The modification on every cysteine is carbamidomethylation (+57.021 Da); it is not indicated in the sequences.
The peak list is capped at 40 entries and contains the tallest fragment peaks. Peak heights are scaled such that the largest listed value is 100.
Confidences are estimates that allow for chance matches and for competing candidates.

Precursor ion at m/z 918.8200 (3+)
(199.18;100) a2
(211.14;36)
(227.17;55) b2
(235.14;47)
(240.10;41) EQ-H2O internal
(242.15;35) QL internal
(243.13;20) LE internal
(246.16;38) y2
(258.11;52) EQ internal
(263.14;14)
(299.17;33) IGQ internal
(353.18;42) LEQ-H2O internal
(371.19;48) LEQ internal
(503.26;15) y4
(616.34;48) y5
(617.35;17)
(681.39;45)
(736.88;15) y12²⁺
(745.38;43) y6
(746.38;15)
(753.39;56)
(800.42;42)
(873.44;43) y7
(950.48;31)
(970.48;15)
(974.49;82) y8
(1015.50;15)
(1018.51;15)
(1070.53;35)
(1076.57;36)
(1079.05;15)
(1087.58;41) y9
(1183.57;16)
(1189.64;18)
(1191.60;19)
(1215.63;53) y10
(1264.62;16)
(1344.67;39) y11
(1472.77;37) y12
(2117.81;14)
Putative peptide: LLEQLQEIGQEKEQLTQELQEAR isolated at M+1 (0.85)
Modifications: none; Chemical formula: C117H197N33O43; Intensity explained: 63%; Protein match: GRIP1-associated protein 1 (GRIPAP1, Q4V328); Location: 401-423; Observed mass: 2753.438 Da (M+1 peak); Order taken from the database: E3-E11, Q20-E21, A22-R23

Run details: In terms of species, the sample is from Homo sapiens. Sample conditions: material: colon mucosa biopsy (sigmoid); clinical group: ulcerative colitis (non-inflamed tissue); method: nanoLC C18, Q Exactive Plus, positive DDA, label-free. Digestion: trypsin. Fragmentation by HCD.